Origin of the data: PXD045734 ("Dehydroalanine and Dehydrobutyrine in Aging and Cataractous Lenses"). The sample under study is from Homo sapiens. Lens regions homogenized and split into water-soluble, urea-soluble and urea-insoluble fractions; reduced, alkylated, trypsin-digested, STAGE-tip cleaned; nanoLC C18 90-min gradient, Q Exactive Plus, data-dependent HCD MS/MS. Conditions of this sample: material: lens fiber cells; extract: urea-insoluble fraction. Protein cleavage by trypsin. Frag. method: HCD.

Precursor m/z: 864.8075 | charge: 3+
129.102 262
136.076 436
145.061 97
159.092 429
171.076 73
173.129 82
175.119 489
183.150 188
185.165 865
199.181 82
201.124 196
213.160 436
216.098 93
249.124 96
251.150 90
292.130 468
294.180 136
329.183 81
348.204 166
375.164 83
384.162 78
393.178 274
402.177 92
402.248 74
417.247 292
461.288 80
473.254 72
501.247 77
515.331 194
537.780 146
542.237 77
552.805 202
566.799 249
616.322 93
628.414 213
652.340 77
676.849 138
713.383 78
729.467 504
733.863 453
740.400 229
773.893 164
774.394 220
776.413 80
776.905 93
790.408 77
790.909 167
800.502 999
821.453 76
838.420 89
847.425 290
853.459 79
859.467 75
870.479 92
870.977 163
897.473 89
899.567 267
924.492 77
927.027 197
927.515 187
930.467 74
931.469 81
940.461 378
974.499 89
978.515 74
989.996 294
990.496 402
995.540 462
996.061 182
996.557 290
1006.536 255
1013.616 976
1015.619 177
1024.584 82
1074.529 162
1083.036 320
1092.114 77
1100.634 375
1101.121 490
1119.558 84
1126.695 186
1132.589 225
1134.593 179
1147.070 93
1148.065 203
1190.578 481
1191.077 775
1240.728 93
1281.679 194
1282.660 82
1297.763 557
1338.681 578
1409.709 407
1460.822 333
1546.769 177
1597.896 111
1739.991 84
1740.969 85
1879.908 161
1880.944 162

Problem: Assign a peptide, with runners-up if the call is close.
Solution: SGFTPLHIAAHYGNINVATLLLNR
Certainty: 0.99

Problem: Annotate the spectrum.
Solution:
y1 175.119
y3 402.248
y4 515.331
y5 628.414
y6 729.467
y7 800.502
y8 899.567
y9 1013.616
y10 1126.695
y11 1240.728
y12 1297.763
y13 1460.822
y14 1597.896
y16^2+ 870.479
y17^2+ 927.027
y20^2+ 1100.634
b2 145.061
b3 292.130
b4 393.178
b8 853.459
b9 924.492
b10 995.540
b11 1132.589
b11^2+ 566.799
b13^2+ 676.849
b14^2+ 733.863
b15^2+ 790.408
b16^2+ 847.425
y20-NH3^2+ 1092.114
b4-H2O 375.164
b16-H2O^2+ 838.420
b19-NH3^2+ 974.499
internal FT 249.124
internal LH 251.150
internal PLH 348.204
internal PLHI 461.288
imm(Y) 136.076
y16^2+ isotope 870.977

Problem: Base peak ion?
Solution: What appears at m/z 800.502 is y7, namely the last 7 residues (ATLLLNR), charge 1+.

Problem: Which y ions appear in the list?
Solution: y1, y3, y4, y5, y6, y7, y8, y9, y10, y11, y12, y13, y14, y16, y17 and y20.